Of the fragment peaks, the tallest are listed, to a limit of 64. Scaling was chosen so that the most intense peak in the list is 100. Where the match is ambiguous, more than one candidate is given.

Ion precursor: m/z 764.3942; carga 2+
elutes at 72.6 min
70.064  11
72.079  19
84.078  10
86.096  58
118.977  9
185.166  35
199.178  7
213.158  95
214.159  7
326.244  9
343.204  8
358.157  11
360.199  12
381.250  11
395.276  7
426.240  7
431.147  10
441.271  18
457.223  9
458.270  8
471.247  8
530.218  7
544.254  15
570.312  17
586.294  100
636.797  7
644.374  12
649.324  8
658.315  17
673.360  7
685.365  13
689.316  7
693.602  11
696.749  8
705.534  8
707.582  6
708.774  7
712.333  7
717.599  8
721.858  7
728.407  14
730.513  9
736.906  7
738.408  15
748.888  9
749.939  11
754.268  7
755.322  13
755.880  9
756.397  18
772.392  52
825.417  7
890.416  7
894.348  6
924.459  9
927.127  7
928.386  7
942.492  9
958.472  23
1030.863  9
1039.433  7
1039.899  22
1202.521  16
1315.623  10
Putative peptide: VLLDEWSVPEANR 99%
PTMs: none | Formula: C68H106N18O22 | Matched intensity: 60% | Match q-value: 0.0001
Fragment annotation: 70.064 [imm P], 72.079 [imm V], 86.096 [imm L/I], 185.166 [a2+], 213.158 [b2+], 326.244 [b3+], 358.157 [LDE internal], 360.199 [y3+], 441.271 [b4+], 471.247 [LLDE internal], 544.254 [y9++], 570.312 [b5+], 586.294 [y5+], 658.315 [y11++], 685.365 [y6+], 755.880 [precursor-NH3++], 756.397 [b6+], 772.392 [y7+], 825.417 [b7-H2O+], 942.492 [b8+], 958.472 [y8+], 1315.623 [y11+]

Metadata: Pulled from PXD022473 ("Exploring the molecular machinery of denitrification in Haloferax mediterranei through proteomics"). The sample was obtained from Haloferax mediterranei ATCC 33500. Membrane pellet solubilised with Triton X-100, enriched by DEAE-Sepharose then Q-Sepharose; TCA precipitation, reduction, alkylation, trypsin in-solution digestion, C18 desalting; Agilent 1290 LC with AdvanceBio peptide mapping column, 6550 QTOF, positive ESI, Auto MS/MS top 20. Conditions of this sample: strain: R-4 (ATCC 33500); material: membrane fraction (detergent micelles); genotype: wild type; treatment: anaerobic with 50 mM nitrate (denitrifying); time: 6 days anaerobic incubation; medium: 20% salt water with 0.5% yeast extract; extract: Triton X-100 solubilised membrane proteins; method: reversed-phase peptide LC, positive ESI QTOF, Auto MS/MS. The digesting enzyme was trypsin. Fragmentation technique: CID.